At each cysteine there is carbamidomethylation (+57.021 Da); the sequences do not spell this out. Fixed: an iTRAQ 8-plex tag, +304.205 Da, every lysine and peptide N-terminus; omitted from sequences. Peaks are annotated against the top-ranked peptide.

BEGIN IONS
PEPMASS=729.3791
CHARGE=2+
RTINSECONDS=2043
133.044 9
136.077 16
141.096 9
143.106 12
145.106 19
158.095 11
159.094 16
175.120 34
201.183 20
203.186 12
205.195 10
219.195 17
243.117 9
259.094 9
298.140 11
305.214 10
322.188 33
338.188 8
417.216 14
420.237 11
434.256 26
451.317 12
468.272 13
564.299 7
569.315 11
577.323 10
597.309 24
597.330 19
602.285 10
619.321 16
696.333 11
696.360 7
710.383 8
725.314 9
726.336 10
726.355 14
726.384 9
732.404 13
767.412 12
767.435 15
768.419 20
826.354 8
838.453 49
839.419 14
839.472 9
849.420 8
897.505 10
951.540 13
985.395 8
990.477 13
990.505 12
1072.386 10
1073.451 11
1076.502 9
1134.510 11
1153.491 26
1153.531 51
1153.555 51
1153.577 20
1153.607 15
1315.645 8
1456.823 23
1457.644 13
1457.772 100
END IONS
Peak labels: y1 = 175.120; y2 = 322.188; y5 = 619.321; y6 = 732.404; y8 = 990.477; b1 = 468.272; b2 = 597.309; b3 = 726.355; y1-17 = 158.095; y5-17 = 602.285; a2 = 569.315; Imm-Y = 136.077; cleaved tag = 305.214
Ranked matches:
1. YEEIPAEFR (prob. 99%)
Modifications: only the fixed ones; Calculated monoisotopic mass: 1456.7505 Da; Explained intensity: 21%; Bond coverage: 6 of 8; From protein: Elongation factor G, mitochondrial (GFM1, A0ABI7WXX5); Protein positions: 238-246; Species: Felis catus; Observed mass: 1456.744 Da

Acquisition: The sample under study is from Felis catus. Sample details: time: 7 days post-infection. The proteins had been digested by trypsin. Spectra from TripleTOF 5600.